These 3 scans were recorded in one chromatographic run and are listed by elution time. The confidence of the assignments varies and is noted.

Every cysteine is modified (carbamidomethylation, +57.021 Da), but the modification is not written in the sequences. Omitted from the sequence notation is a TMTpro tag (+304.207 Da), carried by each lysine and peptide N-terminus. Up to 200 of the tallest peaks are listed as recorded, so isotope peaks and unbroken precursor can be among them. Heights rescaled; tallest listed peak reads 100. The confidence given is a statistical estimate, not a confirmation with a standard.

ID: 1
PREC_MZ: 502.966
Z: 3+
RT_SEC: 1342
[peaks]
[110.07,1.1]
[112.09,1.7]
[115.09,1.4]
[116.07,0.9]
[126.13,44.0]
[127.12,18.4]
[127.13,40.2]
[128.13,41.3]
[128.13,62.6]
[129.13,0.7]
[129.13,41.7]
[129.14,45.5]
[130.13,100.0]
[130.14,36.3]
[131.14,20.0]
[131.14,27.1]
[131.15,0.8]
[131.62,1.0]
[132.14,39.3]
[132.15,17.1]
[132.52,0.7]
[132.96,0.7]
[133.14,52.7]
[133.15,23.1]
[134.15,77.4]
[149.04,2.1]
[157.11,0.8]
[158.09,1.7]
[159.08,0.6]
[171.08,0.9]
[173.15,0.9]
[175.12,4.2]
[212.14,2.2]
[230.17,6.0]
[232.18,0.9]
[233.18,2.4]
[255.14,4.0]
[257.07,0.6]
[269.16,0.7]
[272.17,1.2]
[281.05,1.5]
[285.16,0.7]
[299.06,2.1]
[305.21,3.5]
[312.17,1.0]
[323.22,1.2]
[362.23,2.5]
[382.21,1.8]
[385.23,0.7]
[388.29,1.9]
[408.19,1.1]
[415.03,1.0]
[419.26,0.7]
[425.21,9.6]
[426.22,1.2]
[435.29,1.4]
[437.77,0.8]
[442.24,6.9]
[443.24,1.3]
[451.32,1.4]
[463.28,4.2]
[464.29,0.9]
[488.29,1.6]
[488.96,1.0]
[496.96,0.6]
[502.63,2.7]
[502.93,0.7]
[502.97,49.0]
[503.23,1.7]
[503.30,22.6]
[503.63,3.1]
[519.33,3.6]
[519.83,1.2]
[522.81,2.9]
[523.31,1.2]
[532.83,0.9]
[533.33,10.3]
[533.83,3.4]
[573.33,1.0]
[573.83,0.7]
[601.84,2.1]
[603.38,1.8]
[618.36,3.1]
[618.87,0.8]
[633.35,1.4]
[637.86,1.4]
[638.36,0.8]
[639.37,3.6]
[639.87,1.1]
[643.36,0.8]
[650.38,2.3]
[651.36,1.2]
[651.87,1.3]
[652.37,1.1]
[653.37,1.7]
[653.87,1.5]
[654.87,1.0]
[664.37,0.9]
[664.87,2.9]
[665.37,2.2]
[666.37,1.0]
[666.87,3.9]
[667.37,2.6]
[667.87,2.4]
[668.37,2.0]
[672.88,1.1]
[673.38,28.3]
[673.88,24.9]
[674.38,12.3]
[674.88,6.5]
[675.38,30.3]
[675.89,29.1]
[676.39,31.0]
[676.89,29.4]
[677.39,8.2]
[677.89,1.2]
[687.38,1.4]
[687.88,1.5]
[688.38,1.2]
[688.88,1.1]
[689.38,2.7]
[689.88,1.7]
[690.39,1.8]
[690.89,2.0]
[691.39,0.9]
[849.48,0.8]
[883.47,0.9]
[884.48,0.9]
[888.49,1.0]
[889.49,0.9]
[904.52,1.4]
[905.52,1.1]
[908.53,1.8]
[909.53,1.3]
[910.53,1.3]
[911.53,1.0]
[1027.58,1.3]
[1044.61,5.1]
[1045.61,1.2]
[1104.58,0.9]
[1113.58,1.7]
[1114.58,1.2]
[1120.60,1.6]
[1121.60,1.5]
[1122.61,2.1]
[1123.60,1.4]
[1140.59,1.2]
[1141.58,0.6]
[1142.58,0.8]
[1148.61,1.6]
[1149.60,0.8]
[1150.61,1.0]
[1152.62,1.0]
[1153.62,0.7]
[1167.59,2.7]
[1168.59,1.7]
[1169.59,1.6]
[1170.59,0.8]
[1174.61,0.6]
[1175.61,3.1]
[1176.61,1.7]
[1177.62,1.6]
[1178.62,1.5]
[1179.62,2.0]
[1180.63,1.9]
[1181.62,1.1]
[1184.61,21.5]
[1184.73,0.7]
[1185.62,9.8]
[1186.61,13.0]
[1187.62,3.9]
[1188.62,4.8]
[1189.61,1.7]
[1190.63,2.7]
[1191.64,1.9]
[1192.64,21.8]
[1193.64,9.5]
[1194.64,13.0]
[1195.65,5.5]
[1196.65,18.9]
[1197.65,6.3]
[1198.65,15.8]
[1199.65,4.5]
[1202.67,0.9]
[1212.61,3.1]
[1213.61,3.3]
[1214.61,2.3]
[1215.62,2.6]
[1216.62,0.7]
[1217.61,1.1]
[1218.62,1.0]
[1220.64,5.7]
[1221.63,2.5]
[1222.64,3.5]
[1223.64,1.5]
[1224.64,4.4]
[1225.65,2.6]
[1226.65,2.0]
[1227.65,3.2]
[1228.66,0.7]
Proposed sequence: GTP(ox)GKP(ox)GPR
Match probability: 75%
Lower-ranked matches: none in contention
Assignments:
mz,ion
175.12,y1
272.17,y2
442.24,y4
437.77,y5^2
1044.61,y7
522.81,y7^2
573.33,y8^2
362.23,b1
463.28,b2
633.35,b4
533.33,b5^2
618.36,b7^2
157.11,y1-H2O
158.09,y1-NH3
255.14,y2-NH3
312.17,y3-NH3
425.21,y4-NH3
1027.58,y7-NH3
435.29,a2
496.96,parent-H2O^3
502.97,parent^3
112.09,imm. R-NH3
305.21,cleaved tag
126.13,reporter ion
127.12,reporter ion
127.13,reporter ion
128.13,reporter ion
128.13,reporter ion
129.13,reporter ion
129.13,reporter ion
129.14,reporter ion
130.13,reporter ion
130.14,reporter ion
131.14,reporter ion
131.14,reporter ion
131.15,reporter ion
132.14,reporter ion
132.15,reporter ion
133.14,reporter ion
133.15,reporter ion
134.15,reporter ion
426.22,y4-NH3 iso1
443.24,y4 iso1
464.29,b2 iso1
503.30,parent^3 iso1
503.63,parent^3 iso2
523.31,y7^2 iso1
533.83,b5^2 iso1
573.83,y8^2 iso1
618.87,b7^2 iso1
1045.61,y7 iso1

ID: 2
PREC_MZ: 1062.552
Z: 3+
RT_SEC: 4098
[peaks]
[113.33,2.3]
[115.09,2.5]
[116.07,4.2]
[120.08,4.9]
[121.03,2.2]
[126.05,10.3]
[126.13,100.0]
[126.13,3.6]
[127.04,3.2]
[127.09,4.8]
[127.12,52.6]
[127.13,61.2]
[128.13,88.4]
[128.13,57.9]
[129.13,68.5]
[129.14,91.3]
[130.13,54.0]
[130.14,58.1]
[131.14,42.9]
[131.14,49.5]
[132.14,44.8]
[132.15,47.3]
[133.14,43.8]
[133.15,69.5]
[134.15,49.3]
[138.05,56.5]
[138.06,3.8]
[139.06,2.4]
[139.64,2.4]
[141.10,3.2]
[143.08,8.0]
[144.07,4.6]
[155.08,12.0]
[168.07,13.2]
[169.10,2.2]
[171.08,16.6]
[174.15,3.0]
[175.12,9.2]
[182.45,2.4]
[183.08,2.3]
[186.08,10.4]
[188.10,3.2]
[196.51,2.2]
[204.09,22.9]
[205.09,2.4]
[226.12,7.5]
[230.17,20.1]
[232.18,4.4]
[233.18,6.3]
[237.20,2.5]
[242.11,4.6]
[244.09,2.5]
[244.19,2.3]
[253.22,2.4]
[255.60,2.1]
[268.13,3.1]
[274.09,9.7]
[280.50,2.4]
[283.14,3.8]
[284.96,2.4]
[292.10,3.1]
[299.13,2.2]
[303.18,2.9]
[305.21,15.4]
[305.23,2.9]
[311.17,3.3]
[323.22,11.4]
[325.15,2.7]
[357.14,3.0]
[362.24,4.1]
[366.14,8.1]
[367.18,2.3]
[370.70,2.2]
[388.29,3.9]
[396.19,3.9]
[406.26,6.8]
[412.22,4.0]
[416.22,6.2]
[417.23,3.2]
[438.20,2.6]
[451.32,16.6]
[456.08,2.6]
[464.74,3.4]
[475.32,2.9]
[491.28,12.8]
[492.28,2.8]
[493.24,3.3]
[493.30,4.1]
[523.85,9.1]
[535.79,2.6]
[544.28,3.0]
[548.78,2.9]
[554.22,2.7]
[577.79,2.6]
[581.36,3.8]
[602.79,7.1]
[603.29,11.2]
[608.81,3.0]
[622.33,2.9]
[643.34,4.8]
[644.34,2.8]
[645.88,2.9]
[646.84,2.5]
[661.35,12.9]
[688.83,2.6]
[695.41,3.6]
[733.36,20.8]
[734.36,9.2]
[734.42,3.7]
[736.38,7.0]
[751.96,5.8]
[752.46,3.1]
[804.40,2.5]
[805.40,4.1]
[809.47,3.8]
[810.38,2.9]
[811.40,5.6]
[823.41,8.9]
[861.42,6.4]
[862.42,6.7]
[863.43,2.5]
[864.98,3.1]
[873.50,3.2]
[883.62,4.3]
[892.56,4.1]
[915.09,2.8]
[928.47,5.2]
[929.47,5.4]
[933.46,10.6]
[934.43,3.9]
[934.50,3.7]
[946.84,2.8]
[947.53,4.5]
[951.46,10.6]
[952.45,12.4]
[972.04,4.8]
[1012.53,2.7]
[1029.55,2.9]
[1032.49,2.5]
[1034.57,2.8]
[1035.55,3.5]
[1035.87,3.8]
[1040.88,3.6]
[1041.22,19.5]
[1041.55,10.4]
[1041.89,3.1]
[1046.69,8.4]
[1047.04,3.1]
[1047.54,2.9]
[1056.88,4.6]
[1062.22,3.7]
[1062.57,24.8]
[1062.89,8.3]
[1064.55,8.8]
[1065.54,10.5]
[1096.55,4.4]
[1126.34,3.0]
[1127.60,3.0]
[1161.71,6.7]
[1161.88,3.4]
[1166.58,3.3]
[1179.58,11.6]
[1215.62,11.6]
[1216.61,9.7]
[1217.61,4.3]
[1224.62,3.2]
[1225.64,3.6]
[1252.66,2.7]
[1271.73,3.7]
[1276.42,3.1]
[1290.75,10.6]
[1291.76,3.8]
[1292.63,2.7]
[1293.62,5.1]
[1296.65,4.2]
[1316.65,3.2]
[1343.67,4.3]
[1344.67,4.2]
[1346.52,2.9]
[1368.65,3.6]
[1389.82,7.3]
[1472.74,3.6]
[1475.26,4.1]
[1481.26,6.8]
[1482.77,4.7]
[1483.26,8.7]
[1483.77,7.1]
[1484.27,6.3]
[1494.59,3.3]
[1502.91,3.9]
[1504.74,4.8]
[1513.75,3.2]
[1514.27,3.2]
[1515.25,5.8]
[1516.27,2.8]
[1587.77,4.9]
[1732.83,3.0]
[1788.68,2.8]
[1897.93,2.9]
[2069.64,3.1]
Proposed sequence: TSQN(deam)SELNNM(ox)QDLVEDYKK
Match probability: 80%
Lower-ranked matches: TSQ(deam)NSELNNM(ox)QDLVEDYKK, 20%
Protein match: Keratin, type II cytoskeletal 2 epidermal (KRT2, P35908)
Assignments, taking the likeliest candidate:
mz,ion
451.32,y1
883.62,y2
1046.69,y3
523.85,y3^2
1161.71,y4
581.36,y4^2
1290.75,y5
645.88,y5^2
1389.82,y6
695.41,y6^2
1502.91,y7
751.96,y7^2
809.47,y8^2
873.50,y9^2
1225.64,y15^2
406.26,b1
493.30,b2
736.38,b4
823.41,b5
952.45,b6
1065.54,b7
1179.58,b8
1293.62,b9
864.98,y9-NH3^2
805.40,b5-H2O
934.43,b6-H2O
1732.83,b13-CH4SO
1041.22,parent-CH4SO^3
1056.88,parent-NH3^3
305.21,cleaved tag
126.13,reporter ion
126.13,reporter ion
127.12,reporter ion
127.13,reporter ion
128.13,reporter ion
128.13,reporter ion
129.13,reporter ion
129.14,reporter ion
130.13,reporter ion
130.14,reporter ion
131.14,reporter ion
131.14,reporter ion
132.14,reporter ion
132.15,reporter ion
133.14,reporter ion
133.15,reporter ion
134.15,reporter ion
752.46,y7^2 iso1
1041.55,parent-CH4SO^3 iso1
1041.89,parent-CH4SO^3 iso2
1291.76,y5 iso1

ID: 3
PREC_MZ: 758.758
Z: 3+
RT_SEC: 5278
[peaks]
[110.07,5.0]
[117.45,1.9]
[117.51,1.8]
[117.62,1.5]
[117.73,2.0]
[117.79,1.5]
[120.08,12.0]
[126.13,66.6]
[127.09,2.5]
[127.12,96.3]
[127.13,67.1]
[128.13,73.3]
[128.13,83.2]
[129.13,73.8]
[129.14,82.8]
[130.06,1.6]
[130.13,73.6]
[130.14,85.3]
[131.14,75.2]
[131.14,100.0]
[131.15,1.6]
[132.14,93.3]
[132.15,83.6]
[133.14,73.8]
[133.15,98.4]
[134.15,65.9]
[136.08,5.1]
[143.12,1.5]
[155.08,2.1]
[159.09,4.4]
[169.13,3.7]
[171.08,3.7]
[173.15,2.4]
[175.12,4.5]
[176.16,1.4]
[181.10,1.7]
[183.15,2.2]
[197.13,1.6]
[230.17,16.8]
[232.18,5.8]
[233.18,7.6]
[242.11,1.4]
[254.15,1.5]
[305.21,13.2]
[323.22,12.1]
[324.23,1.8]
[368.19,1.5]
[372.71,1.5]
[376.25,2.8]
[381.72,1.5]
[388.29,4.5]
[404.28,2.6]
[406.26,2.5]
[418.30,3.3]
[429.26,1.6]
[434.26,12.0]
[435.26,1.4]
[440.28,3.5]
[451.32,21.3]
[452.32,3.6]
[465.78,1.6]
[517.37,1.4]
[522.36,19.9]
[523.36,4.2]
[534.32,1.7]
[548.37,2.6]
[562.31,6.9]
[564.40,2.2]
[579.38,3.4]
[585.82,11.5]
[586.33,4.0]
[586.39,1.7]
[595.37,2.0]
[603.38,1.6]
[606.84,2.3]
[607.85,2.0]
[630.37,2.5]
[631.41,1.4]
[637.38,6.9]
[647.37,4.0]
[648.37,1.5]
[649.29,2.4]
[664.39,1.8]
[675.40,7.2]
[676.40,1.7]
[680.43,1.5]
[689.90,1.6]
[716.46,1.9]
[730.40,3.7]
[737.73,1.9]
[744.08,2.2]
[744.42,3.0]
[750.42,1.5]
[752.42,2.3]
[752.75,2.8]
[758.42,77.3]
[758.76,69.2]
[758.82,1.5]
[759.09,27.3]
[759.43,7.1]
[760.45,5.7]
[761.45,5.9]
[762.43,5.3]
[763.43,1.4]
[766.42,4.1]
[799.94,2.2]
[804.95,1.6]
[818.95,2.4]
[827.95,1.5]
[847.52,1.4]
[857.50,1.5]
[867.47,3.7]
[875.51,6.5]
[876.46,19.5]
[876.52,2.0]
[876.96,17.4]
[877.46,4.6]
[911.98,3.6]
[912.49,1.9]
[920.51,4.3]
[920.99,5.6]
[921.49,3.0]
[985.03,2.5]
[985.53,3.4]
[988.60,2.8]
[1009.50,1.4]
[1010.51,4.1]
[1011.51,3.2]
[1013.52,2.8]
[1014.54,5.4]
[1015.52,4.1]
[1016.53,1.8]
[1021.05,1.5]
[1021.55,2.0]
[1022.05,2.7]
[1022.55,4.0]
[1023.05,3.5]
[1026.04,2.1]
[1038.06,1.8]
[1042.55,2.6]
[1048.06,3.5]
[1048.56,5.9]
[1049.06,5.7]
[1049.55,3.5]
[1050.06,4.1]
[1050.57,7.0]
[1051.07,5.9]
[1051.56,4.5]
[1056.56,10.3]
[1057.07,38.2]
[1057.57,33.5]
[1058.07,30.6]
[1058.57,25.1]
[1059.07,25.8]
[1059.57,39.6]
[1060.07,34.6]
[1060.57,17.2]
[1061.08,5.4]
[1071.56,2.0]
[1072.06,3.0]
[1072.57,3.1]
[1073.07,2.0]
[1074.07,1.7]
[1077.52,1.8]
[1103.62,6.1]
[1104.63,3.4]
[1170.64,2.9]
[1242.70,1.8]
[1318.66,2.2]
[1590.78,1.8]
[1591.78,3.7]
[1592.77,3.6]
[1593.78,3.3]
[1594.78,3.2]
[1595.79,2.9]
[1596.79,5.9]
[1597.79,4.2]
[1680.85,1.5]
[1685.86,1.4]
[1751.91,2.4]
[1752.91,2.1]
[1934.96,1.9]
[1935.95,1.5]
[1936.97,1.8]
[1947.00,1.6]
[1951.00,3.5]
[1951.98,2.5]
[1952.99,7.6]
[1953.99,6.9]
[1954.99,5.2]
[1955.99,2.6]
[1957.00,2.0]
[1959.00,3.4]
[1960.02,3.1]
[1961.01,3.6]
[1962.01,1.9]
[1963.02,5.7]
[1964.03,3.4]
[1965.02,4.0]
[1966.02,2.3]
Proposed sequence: EQLSLLDRFTEDAK isolated at M+1
Match probability: 99%
Lower-ranked matches: none in contention
Mods: only the fixed ones
Chemical formula: C88[13C]14H167N21[15N]4O32
Monoisotopic mass: 2272.2560 Da
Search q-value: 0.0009
Protein match: Alpha-1-antichymotrypsin (SERPINA3, P01011)
Assignments:
mz,ion
451.32,y1
522.36,y2
637.38,y3
766.42,y4
867.47,y5
1014.54,y6
1170.64,y7
585.82,y7^2
799.94,y11^2
920.51,y13^2
434.26,b1
562.31,b2
675.40,b3
762.43,b4
875.51,b5
988.60,b6
1103.62,b7
630.37,b8^2
818.95,b11^2
1751.91,b12
876.46,b12^2
911.98,b13^2
857.50,b5-H2O
1242.70,b8-NH3
406.26,a1
534.32,a2
847.52,a5
752.42,parent-H2O^3
758.42,parent^3
120.08,imm. F
305.21,cleaved tag
126.13,reporter ion
127.12,reporter ion
127.13,reporter ion
128.13,reporter ion
128.13,reporter ion
129.13,reporter ion
129.14,reporter ion
130.13,reporter ion
130.14,reporter ion
131.14,reporter ion
131.14,reporter ion
131.15,reporter ion
132.14,reporter ion
132.15,reporter ion
133.14,reporter ion
133.15,reporter ion
134.15,reporter ion
435.26,b1 iso1
452.32,y1 iso1
523.36,y2 iso1
586.33,y7^2 iso1
676.40,b3 iso1
752.75,parent-H2O^3 iso1
758.76,parent^3 iso1
759.09,parent^3 iso2
759.43,parent^3 iso3
763.43,b4 iso1
876.52,b5 iso1
876.96,b12^2 iso1
877.46,b12^2 iso2
912.49,b13^2 iso1
1104.63,b7 iso1
1752.91,b12 iso1

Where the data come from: The origin of the sample is Homo sapiens. Digestion protease: trypsin. The mass spectrometer used was Orbitrap Exploris 480, with HCD as the fragmentation method.